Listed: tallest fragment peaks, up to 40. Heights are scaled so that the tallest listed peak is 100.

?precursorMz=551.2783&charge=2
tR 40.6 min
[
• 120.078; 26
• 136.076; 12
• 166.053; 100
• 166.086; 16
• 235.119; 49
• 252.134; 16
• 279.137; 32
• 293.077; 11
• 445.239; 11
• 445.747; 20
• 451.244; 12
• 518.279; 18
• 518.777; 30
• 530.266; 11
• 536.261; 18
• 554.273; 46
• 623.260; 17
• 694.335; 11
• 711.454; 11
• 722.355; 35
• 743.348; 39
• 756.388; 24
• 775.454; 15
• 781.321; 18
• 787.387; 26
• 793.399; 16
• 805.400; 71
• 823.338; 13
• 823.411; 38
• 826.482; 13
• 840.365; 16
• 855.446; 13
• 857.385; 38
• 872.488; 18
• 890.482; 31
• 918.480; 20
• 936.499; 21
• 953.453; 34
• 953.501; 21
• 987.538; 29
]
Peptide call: HPTAFPATIM[Oxidation] 99%
PTMs: oxidation on M10
Formula: C50H76N12O14S
Precursor mass error: +8.7 ppm
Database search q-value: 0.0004
Source protein: Ankyrin repeat and SOCS box protein 2 (ASB2, Q96Q27)
Location: 474-483
Species: Homo sapiens
Observed mass: 1100.542 Da
Order not fixed by the main ion series: H1-P2, T3-F5, P6-A7
Identified fragments:
[
• 120.078; 26 = imm(F)
• 136.076; 12 = ?
• 166.053; 100 = y1
• 166.086; 16 = ?
• 235.119; 49 = b2
• 252.134; 16 = ?
• 279.137; 32 = y2
• 293.077; 11 = ?
• 445.239; 11 = ?
• 445.747; 20 = ?
• 451.244; 12 = ?
• 518.279; 18 = ?
• 518.777; 30 = ?
• 530.266; 11 = y5-H2O
• 536.261; 18 = b5-H2O
• 554.273; 46 = b5
• 623.260; 17 = ?
• 694.335; 11 = ?
• 711.454; 11 = ?
• 722.355; 35 = b7
• 743.348; 39 = ?
• 756.388; 24 = ?
• 775.454; 15 = ?
• 781.321; 18 = ?
• 787.387; 26 = ?
• 793.399; 16 = ?
• 805.400; 71 = b8-H2O
• 823.338; 13 = ?
• 823.411; 38 = b8
• 826.482; 13 = ?
• 840.365; 16 = ?
• 855.446; 13 = ?
• 857.385; 38 = ?
• 872.488; 18 = ?
• 890.482; 31 = ?
• 918.480; 20 = b9-H2O
• 936.499; 21 = b9
• 953.453; 34 = ?
• 953.501; 21 = ?
• 987.538; 29 = ?
]

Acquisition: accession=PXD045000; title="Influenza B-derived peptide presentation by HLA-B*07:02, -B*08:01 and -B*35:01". organism=Homo sapiens. Conditions of this sample: strain: C1R.B*35:01; material: B-lymphoblastoid cells; genotype: transfected with HLA-B*35:01; treatment: uninfected; extract: HLA class I peptides immunopurified with W6/32 antibody; fraction: pool 2. Peptides analyzed as is, no protease digest. Instrument used: Q Exactive.